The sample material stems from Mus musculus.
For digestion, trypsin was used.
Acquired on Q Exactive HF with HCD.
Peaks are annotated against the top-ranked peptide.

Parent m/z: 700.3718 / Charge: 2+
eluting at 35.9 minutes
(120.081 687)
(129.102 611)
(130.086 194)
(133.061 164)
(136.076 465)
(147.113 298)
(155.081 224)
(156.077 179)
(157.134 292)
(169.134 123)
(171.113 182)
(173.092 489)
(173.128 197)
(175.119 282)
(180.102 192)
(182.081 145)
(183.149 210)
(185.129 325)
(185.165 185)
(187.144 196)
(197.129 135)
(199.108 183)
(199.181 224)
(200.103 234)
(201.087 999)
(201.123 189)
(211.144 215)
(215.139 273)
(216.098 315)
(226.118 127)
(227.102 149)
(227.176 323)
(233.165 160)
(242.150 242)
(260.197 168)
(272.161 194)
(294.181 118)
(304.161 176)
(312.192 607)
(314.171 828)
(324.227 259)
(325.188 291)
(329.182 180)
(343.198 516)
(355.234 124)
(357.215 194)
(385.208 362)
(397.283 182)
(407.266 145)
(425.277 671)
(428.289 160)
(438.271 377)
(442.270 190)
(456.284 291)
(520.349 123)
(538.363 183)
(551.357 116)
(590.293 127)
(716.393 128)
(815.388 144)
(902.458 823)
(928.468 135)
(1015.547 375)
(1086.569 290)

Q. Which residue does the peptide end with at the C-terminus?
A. K = lysine.

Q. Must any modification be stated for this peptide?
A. No, there is none to report.

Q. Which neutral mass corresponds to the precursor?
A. 1398.729 Da, obtained as 2 × (m/z − 1.00728).

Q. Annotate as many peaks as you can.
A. {"y1-H2O": 129.10, "y1-NH3": 130.09, "y1": 147.11, "a2": 173.09, "b2": 201.09, "int(ALG)": 242.15, "y2": 260.20, "b3": 314.17, "int(LALG)": 355.23, "a4": 357.22, "b4": 385.21, "y6": 716.39, "y8": 902.46, "y9": 1015.55, "y10": 1086.57}

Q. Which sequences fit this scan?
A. AELALGENNEVLK, 0.99

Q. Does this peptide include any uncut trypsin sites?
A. None present.

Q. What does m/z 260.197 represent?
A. Assignment for m/z 260.197: y2, i.e. the last 2 residues (LK), charge 1+.

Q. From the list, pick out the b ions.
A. b2, b3 and b4.

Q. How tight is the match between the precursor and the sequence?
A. Theory gives m/z 700.3750; the error is then -4.6 ppm.